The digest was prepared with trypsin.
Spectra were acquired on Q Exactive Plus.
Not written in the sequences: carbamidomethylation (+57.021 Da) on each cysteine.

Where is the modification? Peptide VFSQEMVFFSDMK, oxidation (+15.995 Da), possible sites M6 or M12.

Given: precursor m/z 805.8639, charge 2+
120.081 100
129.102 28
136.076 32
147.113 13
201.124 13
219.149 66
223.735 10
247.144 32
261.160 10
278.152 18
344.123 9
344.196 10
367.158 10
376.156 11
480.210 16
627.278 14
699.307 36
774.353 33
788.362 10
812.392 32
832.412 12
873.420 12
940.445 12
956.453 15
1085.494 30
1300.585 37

site: M6 | peptide: VFSQEM(+15.99)VFFSDMK. The signal assigned to y2 at 278.152, y4 at 480.210 and y6 at 774.353 is compatible with M6 and not with M12.

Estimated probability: 99%
Identified fragments:
mz,ion
120.081,F immonium
219.149,a2
1300.585,y11-CH4SO
774.353,y6
247.144,b2
1085.494,y9-CH4SO
129.102,y1-H2O
278.152,y2
480.210,y4
956.453,y8-CH4SO
627.278,y5
147.113,y1
873.420,y7
376.156,y3-NH3